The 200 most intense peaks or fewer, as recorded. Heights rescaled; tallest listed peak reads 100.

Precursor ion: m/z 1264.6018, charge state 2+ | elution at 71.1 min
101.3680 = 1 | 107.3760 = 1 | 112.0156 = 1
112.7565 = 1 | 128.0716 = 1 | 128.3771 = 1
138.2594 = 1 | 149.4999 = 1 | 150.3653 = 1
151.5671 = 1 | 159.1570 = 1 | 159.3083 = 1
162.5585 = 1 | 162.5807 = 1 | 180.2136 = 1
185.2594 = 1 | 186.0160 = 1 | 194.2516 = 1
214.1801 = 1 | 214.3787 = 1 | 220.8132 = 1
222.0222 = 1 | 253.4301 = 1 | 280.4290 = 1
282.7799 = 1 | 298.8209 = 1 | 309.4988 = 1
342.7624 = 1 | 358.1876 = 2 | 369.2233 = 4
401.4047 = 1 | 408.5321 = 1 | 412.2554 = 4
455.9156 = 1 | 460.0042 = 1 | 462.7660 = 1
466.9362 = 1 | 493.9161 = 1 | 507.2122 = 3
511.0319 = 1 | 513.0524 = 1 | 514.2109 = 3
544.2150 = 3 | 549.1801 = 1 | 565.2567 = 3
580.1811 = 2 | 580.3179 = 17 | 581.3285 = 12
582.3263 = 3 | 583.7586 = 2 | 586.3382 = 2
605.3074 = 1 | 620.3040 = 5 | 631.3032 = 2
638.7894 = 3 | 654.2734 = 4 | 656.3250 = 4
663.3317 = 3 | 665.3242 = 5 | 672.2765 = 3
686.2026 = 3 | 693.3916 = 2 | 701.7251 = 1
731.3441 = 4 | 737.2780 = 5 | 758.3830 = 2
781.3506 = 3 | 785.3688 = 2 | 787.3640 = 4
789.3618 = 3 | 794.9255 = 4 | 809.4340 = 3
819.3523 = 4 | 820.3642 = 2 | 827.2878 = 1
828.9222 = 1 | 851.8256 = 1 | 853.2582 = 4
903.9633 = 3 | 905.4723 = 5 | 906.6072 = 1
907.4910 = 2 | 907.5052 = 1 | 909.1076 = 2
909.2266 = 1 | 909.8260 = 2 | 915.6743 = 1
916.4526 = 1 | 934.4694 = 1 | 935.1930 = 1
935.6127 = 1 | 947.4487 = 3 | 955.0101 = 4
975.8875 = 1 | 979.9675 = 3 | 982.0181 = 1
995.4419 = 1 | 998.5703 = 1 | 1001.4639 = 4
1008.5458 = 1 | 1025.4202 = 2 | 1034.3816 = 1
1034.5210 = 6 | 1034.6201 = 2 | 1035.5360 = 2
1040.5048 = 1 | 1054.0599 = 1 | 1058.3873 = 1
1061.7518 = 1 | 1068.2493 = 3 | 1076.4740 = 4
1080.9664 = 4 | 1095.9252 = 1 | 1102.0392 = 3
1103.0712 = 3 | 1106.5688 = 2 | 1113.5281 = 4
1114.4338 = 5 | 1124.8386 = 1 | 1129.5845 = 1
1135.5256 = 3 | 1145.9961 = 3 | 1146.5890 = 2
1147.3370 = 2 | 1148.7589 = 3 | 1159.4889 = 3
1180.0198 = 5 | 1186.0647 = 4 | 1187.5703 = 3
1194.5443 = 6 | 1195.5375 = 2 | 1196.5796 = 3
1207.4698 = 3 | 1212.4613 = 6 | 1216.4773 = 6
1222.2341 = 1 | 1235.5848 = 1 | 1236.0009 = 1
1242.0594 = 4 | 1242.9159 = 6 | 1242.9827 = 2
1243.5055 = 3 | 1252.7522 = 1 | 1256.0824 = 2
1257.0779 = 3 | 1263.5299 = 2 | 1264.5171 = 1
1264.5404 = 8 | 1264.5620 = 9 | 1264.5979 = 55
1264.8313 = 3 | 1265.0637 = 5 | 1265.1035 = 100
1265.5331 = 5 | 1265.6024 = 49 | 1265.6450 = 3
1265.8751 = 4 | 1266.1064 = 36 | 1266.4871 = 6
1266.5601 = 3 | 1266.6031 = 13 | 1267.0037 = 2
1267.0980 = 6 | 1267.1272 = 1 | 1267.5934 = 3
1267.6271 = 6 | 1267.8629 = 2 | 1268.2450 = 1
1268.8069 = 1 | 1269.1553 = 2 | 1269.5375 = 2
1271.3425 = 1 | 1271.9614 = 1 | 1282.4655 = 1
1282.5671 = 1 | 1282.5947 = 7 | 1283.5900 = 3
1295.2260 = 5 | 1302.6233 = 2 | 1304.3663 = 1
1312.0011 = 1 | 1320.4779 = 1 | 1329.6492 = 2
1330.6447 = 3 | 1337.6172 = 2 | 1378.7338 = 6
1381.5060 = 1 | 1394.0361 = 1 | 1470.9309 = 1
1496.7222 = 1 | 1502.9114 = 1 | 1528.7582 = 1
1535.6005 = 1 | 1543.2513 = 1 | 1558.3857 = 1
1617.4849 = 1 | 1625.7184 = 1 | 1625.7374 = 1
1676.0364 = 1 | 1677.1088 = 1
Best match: GTPSEAEIFTTLSC[Carbamidomethyl]EPDIPNPPR (fairly high, 90%)
PTMs: carbamidomethylation on C14; Molecular formula: C109H170N28O39S; Precursor mass error: -0.4 ppm; Cleavages seen: 8 of 22; Source protein: Fibronectin type-III domain-containing protein 3A (FNDC3A, Q9Y2H6); Protein positions: 356-378; Residues the ladder does not order: G1-E7, F9-S13, P16-D17, P19-N20, P21-R23
Identified fragments: y3 = 369.2233, y5 = 580.3179, b7-H2O = 654.2734, b7 = 672.2765, y6 = 693.3916, b8 = 785.3688, y8 = 905.4723, y9 = 1034.5210, y10 = 1194.5443, y10 iso1 = 1195.5375, precursor-NH3^2 = 1256.0824, precursor^2 = 1264.5979, precursor^2 iso1 = 1265.1035, precursor^2 iso2 = 1265.6024, precursor^2 iso3 = 1266.1064

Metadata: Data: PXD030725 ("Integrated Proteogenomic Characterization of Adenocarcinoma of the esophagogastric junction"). The origin of the sample is Homo sapiens. The sample: material: esophagogastric junction tissue. Digestion was done with trypsin. The mass spectrometer was autoflex.